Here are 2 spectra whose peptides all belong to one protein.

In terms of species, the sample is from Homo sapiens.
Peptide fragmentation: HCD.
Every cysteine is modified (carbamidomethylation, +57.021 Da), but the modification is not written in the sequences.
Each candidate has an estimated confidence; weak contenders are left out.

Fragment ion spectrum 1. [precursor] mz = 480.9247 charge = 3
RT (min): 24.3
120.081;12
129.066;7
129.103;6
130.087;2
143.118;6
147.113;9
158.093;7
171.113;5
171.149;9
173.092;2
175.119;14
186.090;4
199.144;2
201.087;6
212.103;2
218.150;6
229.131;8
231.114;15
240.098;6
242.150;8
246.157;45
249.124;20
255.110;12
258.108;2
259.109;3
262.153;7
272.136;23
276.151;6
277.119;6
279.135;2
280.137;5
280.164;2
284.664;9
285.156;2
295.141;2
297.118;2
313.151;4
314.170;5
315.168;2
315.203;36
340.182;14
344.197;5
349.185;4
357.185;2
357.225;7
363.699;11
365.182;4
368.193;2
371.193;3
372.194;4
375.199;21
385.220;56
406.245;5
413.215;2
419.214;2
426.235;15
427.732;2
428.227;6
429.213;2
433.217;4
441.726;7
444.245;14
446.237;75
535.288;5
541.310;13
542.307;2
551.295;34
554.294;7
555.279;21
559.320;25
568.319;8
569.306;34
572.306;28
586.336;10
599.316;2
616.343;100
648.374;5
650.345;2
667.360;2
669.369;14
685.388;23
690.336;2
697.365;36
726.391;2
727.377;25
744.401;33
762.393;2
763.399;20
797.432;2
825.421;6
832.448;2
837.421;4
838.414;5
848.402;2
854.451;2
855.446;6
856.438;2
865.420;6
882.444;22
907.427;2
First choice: DRLPSQQGLAEAR
Chance of being right: 99%
Peak identities: 143.118 is int GL-CO, 158.093 is y1-NH3+, 171.113 is int GL, 173.092 is int AE-CO, 175.119 is y1+, 186.090 is int QG, 201.087 is int AE, 229.131 is y2-NH3+, 242.150 is int GLA, 246.157 is y2+, 255.110 is b2-NH3+, 272.136 is b2+, 276.151 is b5-H2O++, 280.164 is y5++, 285.156 is b5++, 295.141 is int PSQ-H2O, 313.151 is int PSQ, 314.170 is int LAE, 340.182 is b6-H2O++, 349.185 is b6++, 357.185 is y3-H2O+, 357.225 is a3+, 363.699 is y7-H2O++, 368.193 is b3-NH3+, 371.193 is int GLAE, 375.199 is y3+, 385.220 is b3+, 413.215 is b7++, 426.235 is int LPSQ, 427.732 is y8-H2O++, 428.227 is y4-H2O+, 429.213 is y4-NH3+, 433.217 is b8-NH3++, 441.726 is b8++, 446.237 is y4+, 541.310 is y5-H2O+, 551.295 is b5-H2O+, 559.320 is y5+, 569.306 is b5+, 599.316 is y6-NH3+, 616.343 is y6+, 669.369 is a6+, 697.365 is b6+, 726.391 is y7-H2O+, 727.377 is y7-NH3+, 744.401 is y7+, 797.432 is a7+, 825.421 is b7+, 854.451 is y8-H2O+, 865.420 is b8-NH3+, 882.444 is b8+

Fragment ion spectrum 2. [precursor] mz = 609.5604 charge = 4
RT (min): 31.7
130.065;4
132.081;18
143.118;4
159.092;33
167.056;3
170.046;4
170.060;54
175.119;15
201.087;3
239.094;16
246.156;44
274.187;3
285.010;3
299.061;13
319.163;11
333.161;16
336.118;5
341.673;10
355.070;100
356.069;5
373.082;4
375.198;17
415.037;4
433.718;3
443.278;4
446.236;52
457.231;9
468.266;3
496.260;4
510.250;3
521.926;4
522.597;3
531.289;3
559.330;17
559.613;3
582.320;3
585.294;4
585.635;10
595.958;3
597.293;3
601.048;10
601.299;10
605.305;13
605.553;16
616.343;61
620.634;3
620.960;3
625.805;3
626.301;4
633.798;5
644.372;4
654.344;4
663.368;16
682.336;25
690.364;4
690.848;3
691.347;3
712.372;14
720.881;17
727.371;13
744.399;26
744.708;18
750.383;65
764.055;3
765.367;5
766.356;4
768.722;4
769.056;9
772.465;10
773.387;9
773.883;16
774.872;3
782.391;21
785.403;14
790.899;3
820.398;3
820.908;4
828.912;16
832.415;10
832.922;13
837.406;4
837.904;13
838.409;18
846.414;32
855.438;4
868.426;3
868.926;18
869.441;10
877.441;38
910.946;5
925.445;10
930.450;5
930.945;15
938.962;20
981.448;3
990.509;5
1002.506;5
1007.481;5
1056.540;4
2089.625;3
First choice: WNRPQPSEDRLPSQQGLAEAR
Chance of being right: 99%
Peak identities: 159.092 is W immonium, 175.119 is y1+, 201.087 is int AE, 246.156 is y2+, 333.161 is b5-NH3++, 341.673 is b5++, 375.198 is y3+, 433.718 is b7++, 446.236 is y4+, 457.231 is b3+, 496.260 is int NRPQ, 521.926 is b13+++, 585.294 is y16+++, 605.305 is prec-NH3++++, 605.553 is prec-NH3++++ 13C, 616.343 is y6+, 626.301 is b16+++, 633.798 is b10++, 654.344 is a5+, 663.368 is y12++, 682.336 is b5+, 712.372 is y19+++, 720.881 is y13++, 727.371 is y7-NH3+, 744.399 is y7+, 750.383 is y20+++, 773.387 is b13-H2O++, 773.883 is b13-NH3++, 782.391 is b13++, 785.403 is y14++, 820.398 is y15-NH3++, 828.912 is y15++, 837.406 is b14-H2O++, 837.904 is b14-NH3++, 838.409 is b14-NH3++ 13C, 846.414 is b14++, 855.438 is y8-NH3+, 868.426 is y16-H2O++, 868.926 is y16-NH3++, 877.441 is y16++, 930.450 is b16-NH3++, 938.962 is b16++, 1056.540 is y10+

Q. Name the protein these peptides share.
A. Phosphatidylinositol-3,5-bisphosphate 3-phosphatase MTMR14 (MTMR14, Q8NCE2).

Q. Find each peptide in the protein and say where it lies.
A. WNRPQPSEDRLPSQQGLAEAR (491-511), DRLPSQQGLAEAR (499-511).

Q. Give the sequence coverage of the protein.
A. 21 of 650 residues (3%).